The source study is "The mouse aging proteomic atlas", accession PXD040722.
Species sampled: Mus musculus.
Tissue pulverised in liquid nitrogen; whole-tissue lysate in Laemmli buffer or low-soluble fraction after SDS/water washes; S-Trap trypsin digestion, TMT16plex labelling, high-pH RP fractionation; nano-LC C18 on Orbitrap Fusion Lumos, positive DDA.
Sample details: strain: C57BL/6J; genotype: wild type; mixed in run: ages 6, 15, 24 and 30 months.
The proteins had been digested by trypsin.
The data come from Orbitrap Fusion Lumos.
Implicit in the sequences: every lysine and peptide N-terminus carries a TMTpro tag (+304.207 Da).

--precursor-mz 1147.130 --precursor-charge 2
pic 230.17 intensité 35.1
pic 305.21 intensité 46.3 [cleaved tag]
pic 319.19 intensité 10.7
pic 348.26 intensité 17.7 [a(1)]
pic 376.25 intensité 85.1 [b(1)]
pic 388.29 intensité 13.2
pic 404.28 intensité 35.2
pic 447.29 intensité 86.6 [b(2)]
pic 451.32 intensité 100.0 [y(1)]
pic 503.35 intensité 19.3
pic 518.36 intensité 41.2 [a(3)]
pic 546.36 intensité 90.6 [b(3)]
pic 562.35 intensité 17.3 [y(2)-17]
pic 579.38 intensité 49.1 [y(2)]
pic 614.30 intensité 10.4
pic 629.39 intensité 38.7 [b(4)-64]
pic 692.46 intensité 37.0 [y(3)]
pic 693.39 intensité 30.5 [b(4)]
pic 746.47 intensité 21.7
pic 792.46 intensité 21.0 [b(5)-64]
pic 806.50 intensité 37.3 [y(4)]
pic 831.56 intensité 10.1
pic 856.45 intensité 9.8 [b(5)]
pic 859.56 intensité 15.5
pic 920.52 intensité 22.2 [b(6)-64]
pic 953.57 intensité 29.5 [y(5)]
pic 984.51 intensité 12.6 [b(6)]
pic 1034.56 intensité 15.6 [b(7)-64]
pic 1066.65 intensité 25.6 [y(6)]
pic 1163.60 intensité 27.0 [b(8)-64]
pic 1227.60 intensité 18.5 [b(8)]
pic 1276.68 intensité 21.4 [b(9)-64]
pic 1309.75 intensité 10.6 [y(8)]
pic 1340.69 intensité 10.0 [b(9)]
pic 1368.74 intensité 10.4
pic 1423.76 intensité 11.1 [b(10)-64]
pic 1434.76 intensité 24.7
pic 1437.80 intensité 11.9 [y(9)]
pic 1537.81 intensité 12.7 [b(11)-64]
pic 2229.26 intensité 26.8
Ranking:
  AAVM[+15.9949]YQNELFNLQK [near certain]
Modified residues: oxidation on M4
Formula: C91[13C]14H167N21[15N]4O29S
Calculated mass: 2292.2433 Da
Intensity explained: 80%
Species: Mus musculus
Neutral mass: 2292.245 Da
Residues the ladder does not order: N7-E8